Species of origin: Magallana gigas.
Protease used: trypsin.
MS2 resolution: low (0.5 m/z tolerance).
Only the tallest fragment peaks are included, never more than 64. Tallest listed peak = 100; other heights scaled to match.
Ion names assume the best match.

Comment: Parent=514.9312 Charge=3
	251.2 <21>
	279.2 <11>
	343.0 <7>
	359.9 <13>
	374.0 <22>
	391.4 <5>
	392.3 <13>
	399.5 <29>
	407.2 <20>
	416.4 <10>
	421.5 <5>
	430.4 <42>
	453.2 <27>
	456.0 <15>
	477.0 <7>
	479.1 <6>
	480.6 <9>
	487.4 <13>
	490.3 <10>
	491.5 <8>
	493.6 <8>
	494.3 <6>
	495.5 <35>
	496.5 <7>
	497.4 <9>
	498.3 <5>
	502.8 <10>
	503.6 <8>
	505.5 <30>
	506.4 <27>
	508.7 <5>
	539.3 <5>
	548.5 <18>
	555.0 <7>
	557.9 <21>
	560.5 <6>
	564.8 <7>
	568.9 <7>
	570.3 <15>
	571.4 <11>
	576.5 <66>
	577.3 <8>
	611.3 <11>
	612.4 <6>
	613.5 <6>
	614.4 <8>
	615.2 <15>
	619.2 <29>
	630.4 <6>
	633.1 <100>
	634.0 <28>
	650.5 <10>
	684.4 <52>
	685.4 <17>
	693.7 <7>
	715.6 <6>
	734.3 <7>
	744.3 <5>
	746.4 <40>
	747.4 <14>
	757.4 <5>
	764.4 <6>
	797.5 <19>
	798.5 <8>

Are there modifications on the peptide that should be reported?
The answer is no.

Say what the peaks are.
b6^2 374.0; y6^2 399.5; y3 or b3 407.2; b7^2 430.4; y7^2 456.0; b8^2 487.4; y4 570.3; b10^2 650.5; y5 684.4; y5 iso1 685.4; b6 746.4; b6 iso1 747.4; y6 797.5; y6 iso1 798.5

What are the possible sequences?
YKDPEIINYYPK
Certainty: confident

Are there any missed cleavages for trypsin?
1 in total, after K2.

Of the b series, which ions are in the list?
b6, b7, b8 and b10.

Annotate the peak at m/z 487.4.
Identity of m/z 487.4: b8^2 - the first 8 residues (YKDPEIIN), charge 2+.